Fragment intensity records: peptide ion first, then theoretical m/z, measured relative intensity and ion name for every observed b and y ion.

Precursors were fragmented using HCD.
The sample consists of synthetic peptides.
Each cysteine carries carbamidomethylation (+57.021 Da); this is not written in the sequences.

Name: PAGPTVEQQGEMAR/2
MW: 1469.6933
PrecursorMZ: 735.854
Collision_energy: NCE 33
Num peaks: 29
169.097 19 b_2
175.119 23 y_1
226.119 21 b_3
246.156 5 y_2
323.171 2 b_4
377.197 10 y_3
424.219 6 b_5
474.714 1 y_8^2
506.239 3 y_4
523.287 4 b_6
524.248 1 y_9^2
563.261 23 y_5
574.772 1 y_10^2
623.298 19 y_11^2
651.809 14 y_12^2
687.328 3 y_13^2
691.319 24 y_6
780.389 2 b_8
819.378 41 y_7
908.447 1 b_9
948.420 100 y_8
1047.489 42 y_9
1094.511 2 b_11
1148.536 27 y_10
1225.552 1 b_12
1245.589 30 y_11
1296.589 1 b_13
1302.611 57 y_12
1373.648 29 y_13

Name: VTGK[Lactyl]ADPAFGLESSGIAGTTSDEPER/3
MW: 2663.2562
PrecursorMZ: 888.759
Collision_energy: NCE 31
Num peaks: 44
175.119 28 y_1
201.123 6 b_2
258.145 14 b_3
304.162 3 y_2
371.193 6 b_7^2
401.214 36 y_3
417.185 1 y_7^2
458.261 20 b_4
467.709 2 y_8^2
480.245 3 b_9^2
508.756 19 b_10^2
529.298 17 b_5
530.257 44 y_4
531.739 1 y_10^2
565.298 12 b_11^2
629.819 4 b_12^2
644.325 23 b_6
673.335 6 b_13^2
732.316 24 y_6
801.904 1 b_16^2
812.415 20 b_8
833.364 22 y_7
934.411 16 y_8
959.483 25 b_9
962.450 5 y_19^2
991.433 100 y_9
1010.497 1 b_21^2
1010.977 2 y_20^2
1016.505 37 b_10
1062.470 82 y_10
1129.589 9 b_11
1132.532 1 b_23^2
1175.554 15 y_11
1232.575 13 y_12
1232.577 13 y_24^2
1245.580 1 b_25^2
1258.631 3 b_12
1319.607 4 y_13
1345.663 2 b_13
1406.639 3 y_14
1432.695 1 b_14
1489.717 8 b_15
1535.682 1 y_15
1648.766 1 y_16

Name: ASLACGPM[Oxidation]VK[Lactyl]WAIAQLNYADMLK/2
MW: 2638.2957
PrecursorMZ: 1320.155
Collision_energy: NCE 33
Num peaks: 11
147.113 83 y_1
159.076 39 b_2
260.197 39 y_2
506.264 59 y_4
577.301 81 y_5
740.365 46 y_6
854.408 54 y_7
967.492 61 y_8
1166.587 100 y_10
1350.709 84 y_12
1536.788 53 y_13

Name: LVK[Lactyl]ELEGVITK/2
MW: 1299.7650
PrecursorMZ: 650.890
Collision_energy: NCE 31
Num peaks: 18
147.113 30 y_1
213.160 20 b_2
248.160 25 y_2
361.245 22 y_3
413.276 20 b_3
517.334 15 y_5
542.318 9 b_4
544.814 30 y_9^2
594.348 3 y_10^2
646.377 29 y_6
655.403 2 b_5
759.461 42 y_7
841.467 5 b_7
888.504 37 y_8
940.535 2 b_8
1053.619 2 b_9
1088.620 100 y_9
1187.688 1 y_10

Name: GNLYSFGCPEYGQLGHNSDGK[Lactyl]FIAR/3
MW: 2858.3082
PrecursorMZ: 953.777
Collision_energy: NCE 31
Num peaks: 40
172.072 100 b_2
175.119 17 y_1
246.156 15 y_2
285.156 78 b_3
359.240 8 y_3
448.219 7 b_4
483.256 1 y_8^2
506.309 9 y_4
535.251 7 b_5
608.807 3 y_10^2
637.318 7 y_11^2
682.320 3 b_6
693.860 2 y_12^2
706.425 2 y_5
739.341 1 b_7
757.889 1 y_13^2
763.446 38 y_6
786.400 10 y_14^2
867.932 19 y_15^2
878.473 5 y_7
890.891 1 b_16^2
932.453 4 y_16^2
965.505 10 y_8
980.979 90 y_17^2
1060.995 1 y_18^2
1079.548 17 y_9
1089.505 9 y_19^2
1125.467 1 b_10
1206.556 1 y_21^2
1216.607 9 y_10
1273.628 28 y_11
1307.587 3 b_23^2
1344.629 1 y_23^2
1386.712 13 y_12
1473.610 1 b_13
1514.771 2 y_13
1571.792 9 y_14
1734.856 2 y_15
1863.898 1 y_16
1960.951 2 y_17